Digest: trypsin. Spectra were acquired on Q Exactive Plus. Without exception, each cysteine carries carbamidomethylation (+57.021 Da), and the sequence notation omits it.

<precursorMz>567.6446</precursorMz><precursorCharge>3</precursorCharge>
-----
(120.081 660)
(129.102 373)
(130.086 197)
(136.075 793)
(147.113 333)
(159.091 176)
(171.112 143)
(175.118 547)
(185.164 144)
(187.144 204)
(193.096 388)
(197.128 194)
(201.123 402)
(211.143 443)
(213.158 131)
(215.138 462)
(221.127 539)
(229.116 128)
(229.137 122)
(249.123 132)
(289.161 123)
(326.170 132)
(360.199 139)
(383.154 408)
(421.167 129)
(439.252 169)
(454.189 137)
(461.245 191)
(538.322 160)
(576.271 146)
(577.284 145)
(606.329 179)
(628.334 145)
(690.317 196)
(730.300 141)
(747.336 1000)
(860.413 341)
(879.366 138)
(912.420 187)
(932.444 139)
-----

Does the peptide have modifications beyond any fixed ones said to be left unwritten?
No, none.

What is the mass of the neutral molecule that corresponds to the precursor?
Using (m/z − 1.00728) × 3, the mass is 1699.912 Da.

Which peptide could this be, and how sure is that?
1) ELTLVLTAIGNDTANR: confident

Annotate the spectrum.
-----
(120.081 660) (?)
(129.102 373) (?)
(130.086 197) (?)
(136.075 793) (?)
(147.113 333) (?)
(159.091 176) (?)
(171.112 143) (?)
(175.118 547) (y1)
(185.164 144) (?)
(187.144 204) (?)
(193.096 388) (?)
(197.128 194) (?)
(201.123 402) (?)
(211.143 443) (?)
(213.158 131) (?)
(215.138 462) (a2)
(221.127 539) (?)
(229.116 128) (?)
(229.137 122) (?)
(249.123 132) (?)
(289.161 123) (y2)
(326.170 132) (b3-H2O)
(360.199 139) (y3)
(383.154 408) (?)
(421.167 129) (?)
(439.252 169) (b4-H2O)
(454.189 137) (?)
(461.245 191) (y4)
(538.322 160) (b5-H2O)
(576.271 146) (y5)
(577.284 145) (?)
(606.329 179) (?)
(628.334 145) (?)
(690.317 196) (y6)
(730.300 141) (?)
(747.336 1000) (y7)
(860.413 341) (y8)
(879.366 138) (?)
(912.420 187) (?)
(932.444 139) (?)
-----

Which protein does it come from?
Arf-GAP with GTPase, ANK repeat and PH domain-containing protein 2 (Agap2, Q3UHD9), residues 988 to 1003.

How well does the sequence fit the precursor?
Theoretical m/z = 567.6441, thus error = +0.9 ppm.

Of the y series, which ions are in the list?
y1, y2, y3, y4, y5, y6, y7 and y8.